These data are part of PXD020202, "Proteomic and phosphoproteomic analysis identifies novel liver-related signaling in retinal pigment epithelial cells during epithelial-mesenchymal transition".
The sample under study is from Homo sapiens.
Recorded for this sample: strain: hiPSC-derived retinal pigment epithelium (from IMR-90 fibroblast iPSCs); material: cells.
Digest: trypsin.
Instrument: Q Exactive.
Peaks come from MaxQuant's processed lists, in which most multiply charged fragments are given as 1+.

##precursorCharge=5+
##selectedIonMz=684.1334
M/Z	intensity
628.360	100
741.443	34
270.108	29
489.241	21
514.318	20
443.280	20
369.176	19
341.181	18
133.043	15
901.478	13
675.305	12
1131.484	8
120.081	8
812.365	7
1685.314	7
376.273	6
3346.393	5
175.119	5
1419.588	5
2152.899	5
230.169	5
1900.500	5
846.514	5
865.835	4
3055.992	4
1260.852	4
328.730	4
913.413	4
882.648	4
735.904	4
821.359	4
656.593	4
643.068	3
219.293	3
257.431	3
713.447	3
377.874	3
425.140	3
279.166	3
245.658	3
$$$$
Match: [TMT6plex]-AAAANLC[Carbamidomethyl]PGDVILAIDGFGTESMTHADAQDR, probable, 90%
Mods: a TMT 6/10/11-plex tag on the N-terminus and carbamidomethylation on C7; Elemental formula: C141[13C]4H231N40[15N]O50S2; Calculated mass: 3415.6339 Da; Mass error: -1.0 ppm; Intensity explained: 75%; Bond coverage: 11 of 30; Organism: Homo sapiens; Measured neutral mass: 3415.631 Da; Residues whose order the peaks leave open: A1-A3, P8-E21, S22-M23, A26-D27, A28-D30
Fragment annotation:
y1 175.119
y4 489.241
y6 675.305
y7 812.365
y8 913.413
y10 1131.484
b3 443.280
b4 514.318
b5 628.360
b6 741.443
b7 901.478
a6 713.447
int(PGD) 270.108
int(PGDV) 369.176
immonium F 120.081
immonium C(cam) 133.043
cleaved tag 230.169